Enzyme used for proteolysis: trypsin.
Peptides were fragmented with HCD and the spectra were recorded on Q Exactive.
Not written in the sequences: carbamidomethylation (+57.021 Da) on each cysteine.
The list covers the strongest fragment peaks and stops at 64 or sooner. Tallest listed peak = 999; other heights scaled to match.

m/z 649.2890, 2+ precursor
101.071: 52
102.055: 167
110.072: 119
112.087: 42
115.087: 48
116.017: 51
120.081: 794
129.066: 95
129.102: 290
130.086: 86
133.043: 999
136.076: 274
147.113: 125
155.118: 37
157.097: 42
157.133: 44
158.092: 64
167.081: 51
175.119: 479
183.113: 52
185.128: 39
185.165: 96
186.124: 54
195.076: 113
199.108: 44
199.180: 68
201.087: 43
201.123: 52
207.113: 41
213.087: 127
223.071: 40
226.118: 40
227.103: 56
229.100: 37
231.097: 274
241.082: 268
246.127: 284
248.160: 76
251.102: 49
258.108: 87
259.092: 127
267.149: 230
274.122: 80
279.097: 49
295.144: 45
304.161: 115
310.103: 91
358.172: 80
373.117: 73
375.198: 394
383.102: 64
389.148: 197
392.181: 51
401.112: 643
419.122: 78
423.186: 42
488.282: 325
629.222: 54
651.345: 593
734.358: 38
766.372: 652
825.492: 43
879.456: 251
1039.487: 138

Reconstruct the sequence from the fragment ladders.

Precursor m/z = 649.2890, charge = 2+, neutral mass = 1296.563 Da.

Take water plus a proton (19.018) as the start and read the y series from the C-terminus:
y1 175.119: +156.101 = R
y2 304.161: +129.042 = E
y3 375.198: +71.037 = A
y4 488.282: +113.084 = L/I
y5 651.345: +163.063 = Y
y6 766.372: +115.027 = D
y7 879.456: +113.084 = L/I
y8 1039.487: +160.031 = C(+57.02)
MH+ exceeds the last y ion by 258.08, corresponding to perhaps E + E

b series, reading in from the N-terminus, initial value a proton (1.007):
b2 259.092: +258.085 = perhaps E + E
b3 419.122: +160.030 = C(+57.02)

What the steps support is [gap 258.085]CLDYLAER; they leave the rest open. I and L are not distinguished.

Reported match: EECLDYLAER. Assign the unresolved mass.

EE accounts for the 258.085 gap (calc. 258.085).
Total: 1296.566 Da calculated, 1296.563 Da from the precursor.

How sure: very high, 99%
Fragment matches: {"102.055": "a1", "112.087": "Imm-R-NH3", "133.043": "Imm-C(cam)", "136.076": "Imm-Y", "157.133": "internal-LA-CO", "158.092": "y1-NH3", "175.119": "y1", "185.128": "internal-LA", "201.087": "internal-AE", "231.097": "a2", "241.082": "b2-H2O", "246.127": "internal-CL-CO", "251.102": "internal-DY-CO", "259.092": "b2", "274.122": "internal-CL", "279.097": "internal-DY", "304.161": "y2", "358.172": "y3-NH3", "375.198": "y3", "389.148": "internal-CLD", "392.181": "internal-LDY", "401.112": "b3-H2O", "419.122": "b3", "488.282": "y4", "629.222": "b5-H2O", "651.345": "y5", "766.372": "y6", "879.456": "y7", "1039.487": "y8"}